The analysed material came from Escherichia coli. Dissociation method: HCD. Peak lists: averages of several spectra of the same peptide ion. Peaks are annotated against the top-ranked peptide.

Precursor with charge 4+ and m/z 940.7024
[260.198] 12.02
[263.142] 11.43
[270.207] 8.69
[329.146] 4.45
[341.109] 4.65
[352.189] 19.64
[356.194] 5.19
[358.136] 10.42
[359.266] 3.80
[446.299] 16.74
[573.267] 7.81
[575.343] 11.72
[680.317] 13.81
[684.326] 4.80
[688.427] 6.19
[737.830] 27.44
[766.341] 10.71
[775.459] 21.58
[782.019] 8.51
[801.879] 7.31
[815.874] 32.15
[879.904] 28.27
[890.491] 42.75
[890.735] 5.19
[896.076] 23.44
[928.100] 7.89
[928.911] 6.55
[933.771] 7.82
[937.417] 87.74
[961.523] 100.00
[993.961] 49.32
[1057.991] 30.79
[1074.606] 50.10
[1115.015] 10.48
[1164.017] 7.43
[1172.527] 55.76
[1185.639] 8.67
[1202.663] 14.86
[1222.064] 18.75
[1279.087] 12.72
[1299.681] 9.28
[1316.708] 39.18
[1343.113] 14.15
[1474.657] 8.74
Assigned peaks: 260.20 y2+ +LK; 359.27 y3+ +V; 446.30 y4+ +S; 575.34 y5+ +E; 688.43 y6+ +L; 775.46 y7+ +S; 890.49 y8+ +D; 961.52 y9+ +A; 1074.61 y10+ +L; 1202.66 y11+ +Q; 573.27 b9++; 680.32 b11++ +VD; 1474.66 b12+ +D; 737.83 b12++; 766.34 b13++ +G; 815.87 b14++ +V; 879.90 b15++ +Q; 937.42 b16++ +D; 993.96 b17++ +I; 1057.99 b18++ +Q; 1115.02 b19++ +N; 1172.53 b20++ +D; 782.02 b20+++; 1222.06 b21++ +V; 896.08 b23+++ +N(+0.98)Q; 933.77 b24+++ +L; 1185.64 y11-NH3+; 1299.68 y12-H2O+; 928.91 b16-NH3++; 1164.02 b20-NH3++; 329.15 int. NDV; 356.19 int. IQN; 358.14 int. QND
Best match: MFNRPNRNDVDDGVQDIQNDVN(+0.98)QLADSLESVLK
Posterior probability: 98%
Calculated mass: 3758.7806 Da
Explained intensity: 85%
Backbone bonds with an ion: 22 of 32
Order taken from the database: M1-D9, V10-D11, L32-K33